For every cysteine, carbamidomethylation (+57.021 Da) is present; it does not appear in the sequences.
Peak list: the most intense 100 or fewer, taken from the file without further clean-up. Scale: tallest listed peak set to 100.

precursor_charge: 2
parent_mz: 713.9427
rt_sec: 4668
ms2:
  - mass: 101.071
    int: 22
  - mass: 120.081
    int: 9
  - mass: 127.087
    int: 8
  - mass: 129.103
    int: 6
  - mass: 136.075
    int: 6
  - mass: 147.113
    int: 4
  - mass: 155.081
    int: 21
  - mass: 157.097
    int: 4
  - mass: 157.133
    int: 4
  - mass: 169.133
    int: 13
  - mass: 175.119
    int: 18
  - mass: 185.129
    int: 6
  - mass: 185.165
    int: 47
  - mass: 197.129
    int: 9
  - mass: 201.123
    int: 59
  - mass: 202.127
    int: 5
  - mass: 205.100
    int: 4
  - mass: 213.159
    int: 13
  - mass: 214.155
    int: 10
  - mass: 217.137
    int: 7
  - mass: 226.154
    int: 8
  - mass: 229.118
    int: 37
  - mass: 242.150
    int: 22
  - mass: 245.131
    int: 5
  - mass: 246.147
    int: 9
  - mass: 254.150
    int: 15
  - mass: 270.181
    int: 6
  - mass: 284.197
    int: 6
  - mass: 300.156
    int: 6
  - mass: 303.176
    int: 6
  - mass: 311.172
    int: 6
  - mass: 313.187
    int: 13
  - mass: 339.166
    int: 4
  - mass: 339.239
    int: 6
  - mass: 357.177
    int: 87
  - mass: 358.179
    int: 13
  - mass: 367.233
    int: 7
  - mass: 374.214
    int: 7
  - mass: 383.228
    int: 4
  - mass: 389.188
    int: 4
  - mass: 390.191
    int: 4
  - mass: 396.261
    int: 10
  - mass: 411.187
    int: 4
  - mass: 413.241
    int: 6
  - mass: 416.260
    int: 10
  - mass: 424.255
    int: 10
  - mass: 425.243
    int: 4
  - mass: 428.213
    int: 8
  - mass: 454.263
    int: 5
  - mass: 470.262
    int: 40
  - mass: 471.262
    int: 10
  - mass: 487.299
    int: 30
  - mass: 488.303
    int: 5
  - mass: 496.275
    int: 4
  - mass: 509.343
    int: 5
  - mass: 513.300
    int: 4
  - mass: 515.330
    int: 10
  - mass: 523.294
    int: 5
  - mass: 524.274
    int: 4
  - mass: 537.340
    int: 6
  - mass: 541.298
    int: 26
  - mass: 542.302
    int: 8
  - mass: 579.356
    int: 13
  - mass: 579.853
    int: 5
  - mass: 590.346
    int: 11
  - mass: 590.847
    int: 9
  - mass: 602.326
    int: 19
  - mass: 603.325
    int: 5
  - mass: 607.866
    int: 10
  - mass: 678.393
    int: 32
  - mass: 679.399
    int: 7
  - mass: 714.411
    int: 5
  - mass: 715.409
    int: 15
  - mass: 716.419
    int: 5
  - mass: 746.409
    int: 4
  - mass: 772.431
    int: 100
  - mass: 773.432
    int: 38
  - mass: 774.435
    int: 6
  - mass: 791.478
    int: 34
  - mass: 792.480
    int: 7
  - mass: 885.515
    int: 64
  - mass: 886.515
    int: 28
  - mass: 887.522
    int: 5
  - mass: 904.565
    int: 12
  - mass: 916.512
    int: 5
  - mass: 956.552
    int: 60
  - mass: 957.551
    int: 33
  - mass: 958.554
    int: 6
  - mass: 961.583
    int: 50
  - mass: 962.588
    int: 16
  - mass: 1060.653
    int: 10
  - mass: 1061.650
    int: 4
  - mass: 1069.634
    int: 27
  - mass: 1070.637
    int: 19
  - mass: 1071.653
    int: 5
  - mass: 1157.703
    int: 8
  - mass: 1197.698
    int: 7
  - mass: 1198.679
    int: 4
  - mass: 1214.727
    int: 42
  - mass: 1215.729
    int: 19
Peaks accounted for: y1 +R = 175.12; y2 +Q = 303.18; y3 +L = 416.26; y4 +V = 515.33; y5 +Y = 678.39; y6 +L = 791.48; y7 +L = 904.57; y8 +G = 961.58; y9 +V = 1060.65; y10 +P = 1157.70; y10²⁺ = 579.36; y11 +G = 1214.73; y11²⁺ = 607.87; b2 +VI = 213.16; b3 +G = 270.18; b4 +P = 367.23; y11-NH3 = 1197.70; a2 = 185.17; a4 = 339.24; int(GPV) = 254.15; int(GLL) = 284.20; int(GPVG) = 311.17; immonium Q = 101.07; immonium Y = 136.08; y10²⁺ iso1 = 579.85; y5 iso1 = 679.40; y6 iso1 = 792.48; y8 iso1 = 962.59; y9 iso1 = 1061.65; y11 iso1 = 1215.73
First choice: VIGPVGLLYVLQR
Confidence: 0.99
Next best: none
Calculated mass: 1425.8708 Da; Mass error: +0.1 ppm; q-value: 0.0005; Protein match: Protein N-terminal asparagine amidohydrolase (PSYICH_LOCUS13109, A0A9P0DC08); Taxon: Psylliodes chrysocephalus

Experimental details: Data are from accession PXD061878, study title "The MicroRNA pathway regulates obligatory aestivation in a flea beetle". Sample from Psylliodes chrysocephalus. Recorded for this sample: material: whole body, adult females (pool of 4). Protein cleavage by trypsin. Instrument = Q Exactive; fragmentation = HCD.